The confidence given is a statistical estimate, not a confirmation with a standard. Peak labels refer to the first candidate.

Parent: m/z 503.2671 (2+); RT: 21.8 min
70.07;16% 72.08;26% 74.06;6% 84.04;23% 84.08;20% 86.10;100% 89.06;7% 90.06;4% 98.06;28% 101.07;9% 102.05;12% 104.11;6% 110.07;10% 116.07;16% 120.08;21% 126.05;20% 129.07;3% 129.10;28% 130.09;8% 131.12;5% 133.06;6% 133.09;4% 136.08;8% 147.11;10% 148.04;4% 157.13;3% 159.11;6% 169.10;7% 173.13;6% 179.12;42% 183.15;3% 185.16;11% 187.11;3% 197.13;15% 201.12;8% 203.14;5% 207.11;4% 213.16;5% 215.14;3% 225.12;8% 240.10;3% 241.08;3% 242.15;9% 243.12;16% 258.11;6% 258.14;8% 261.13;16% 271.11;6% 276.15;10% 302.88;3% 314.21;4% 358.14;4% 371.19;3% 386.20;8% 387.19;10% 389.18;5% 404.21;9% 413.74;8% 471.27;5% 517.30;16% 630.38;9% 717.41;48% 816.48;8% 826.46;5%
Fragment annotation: 86.10 is imm(L/I); 717.41 is y6+; 129.10 is y1-H2O+; 72.08 is imm(V); 84.04 is imm(E-H2O); 84.08 is imm(K-NH3); 517.30 is y4+; 261.13 is a2+; 102.05 is imm(E); 147.11 is y1+; 387.19 is y3-NH3+; 276.15 is y2+; 630.38 is y5+; 404.21 is y3+; 101.07 is imm(Q); 130.09 is y1-NH3+; 258.14 is y2-H2O+; 816.48 is y7+; 225.12 is b2-CH4SO+; 386.20 is y3-H2O+; 271.11 is b2-H2O+; 471.27 is prec-CH4SO++; 314.21 is int. SLL; 358.14 is b3-H2O+; 371.19 is int. LQE
Peptide: (ac)-M(ox)VSLLQEK, 0.90
Modifications: acetylation on the N-terminus and oxidation on M1
Monoisotopic mass: 1004.5212 Da
Mass error: -1.6 ppm
Observed mass: 1004.520 Da
Order taken from the database: none

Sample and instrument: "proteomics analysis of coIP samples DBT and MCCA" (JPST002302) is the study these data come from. In terms of species, the sample is from Mus musculus. Recorded for this sample: treatment: anti-MCCA antibody pull-down. Enzyme: trypsin. MS instrument: Q Exactive | fragmentation: HCD.